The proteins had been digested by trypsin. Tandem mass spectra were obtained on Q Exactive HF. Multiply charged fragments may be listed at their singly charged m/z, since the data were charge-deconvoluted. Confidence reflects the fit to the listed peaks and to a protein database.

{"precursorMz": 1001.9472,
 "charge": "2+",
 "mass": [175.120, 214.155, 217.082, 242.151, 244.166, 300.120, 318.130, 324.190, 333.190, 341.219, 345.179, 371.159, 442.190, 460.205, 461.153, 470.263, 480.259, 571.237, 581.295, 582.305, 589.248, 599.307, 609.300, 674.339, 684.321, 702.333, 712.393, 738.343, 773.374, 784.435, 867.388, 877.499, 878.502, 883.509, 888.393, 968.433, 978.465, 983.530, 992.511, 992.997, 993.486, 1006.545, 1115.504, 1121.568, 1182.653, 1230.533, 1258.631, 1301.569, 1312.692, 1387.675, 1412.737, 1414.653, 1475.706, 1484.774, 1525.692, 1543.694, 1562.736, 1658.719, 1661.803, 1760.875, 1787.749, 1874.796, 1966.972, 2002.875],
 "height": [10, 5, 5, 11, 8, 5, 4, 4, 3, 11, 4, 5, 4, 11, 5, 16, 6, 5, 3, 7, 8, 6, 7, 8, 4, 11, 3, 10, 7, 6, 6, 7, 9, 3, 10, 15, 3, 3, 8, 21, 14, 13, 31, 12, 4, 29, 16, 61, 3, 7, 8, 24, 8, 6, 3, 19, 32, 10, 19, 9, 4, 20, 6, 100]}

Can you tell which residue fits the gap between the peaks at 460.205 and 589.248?
A residue mass of 129.043, that of glutamate (E), matches the observed gap of 129.043.

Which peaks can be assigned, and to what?
1301.569 y11, 1115.504 y9, 1230.533 y10, 1414.653 y12, 1874.796 y16, 1543.694 y13, 968.433 y8, 460.205 b4, 702.333 b6, 888.393 b8, 1658.719 y14, 738.343 y6, 175.120 y1, 589.248 b5, 674.339 a6, 773.374 b7, 609.300 y5, 480.259 y4, 867.388 y7, 571.237 b5-H2O, 217.082 internal SE, 461.153 internal SEDE, 684.321 b6-H2O, 345.179 b3, 333.190 y3, 1525.692 y13-H2O

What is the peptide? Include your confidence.
KSEDEIADFTEEEFASR (99%)